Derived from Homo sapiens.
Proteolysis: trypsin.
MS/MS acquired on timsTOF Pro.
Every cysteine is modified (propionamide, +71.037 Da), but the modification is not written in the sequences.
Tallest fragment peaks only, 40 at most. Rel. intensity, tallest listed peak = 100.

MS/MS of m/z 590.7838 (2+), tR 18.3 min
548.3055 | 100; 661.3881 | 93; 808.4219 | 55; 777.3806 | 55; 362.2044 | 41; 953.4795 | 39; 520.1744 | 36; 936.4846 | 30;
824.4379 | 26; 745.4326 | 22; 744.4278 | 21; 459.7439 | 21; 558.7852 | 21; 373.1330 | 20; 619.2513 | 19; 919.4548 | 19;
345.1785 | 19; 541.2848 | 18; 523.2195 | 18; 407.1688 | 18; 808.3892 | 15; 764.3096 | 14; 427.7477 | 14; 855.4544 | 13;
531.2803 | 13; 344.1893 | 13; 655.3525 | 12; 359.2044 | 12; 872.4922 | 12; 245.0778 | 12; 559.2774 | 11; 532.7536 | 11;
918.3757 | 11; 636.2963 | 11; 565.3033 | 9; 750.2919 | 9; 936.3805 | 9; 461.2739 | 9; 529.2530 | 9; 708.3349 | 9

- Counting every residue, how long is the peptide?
  10 amino acid residues.

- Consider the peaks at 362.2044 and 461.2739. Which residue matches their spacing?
  Gap 99.0695: valine (V), residue mass 99.0684.

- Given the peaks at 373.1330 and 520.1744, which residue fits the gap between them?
  Gap 147.0414: methionine (M) with oxidation, residue mass 147.0354.

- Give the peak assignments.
  362.2044,y3+
461.2739,y4+
548.3055,y5+
661.3881,y6+
808.4219,y7+
936.4846,y8+
245.0778,b2+
373.1330,b3+
520.1744,b4+
344.1893,y3-H2O+
345.1785,y3-NH3+
531.2803,y5-NH3+
744.4278,y7-CH4SO+
872.4922,y8-CH4SO+
919.4548,y8-NH3+
459.7439,y8-H2O++
558.7852,p-CH4SO++

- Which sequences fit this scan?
  DEQM[Oxidation]LSVQSK (firm)

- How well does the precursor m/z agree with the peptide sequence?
  Expected m/z 590.7794; deviation +7.5 ppm.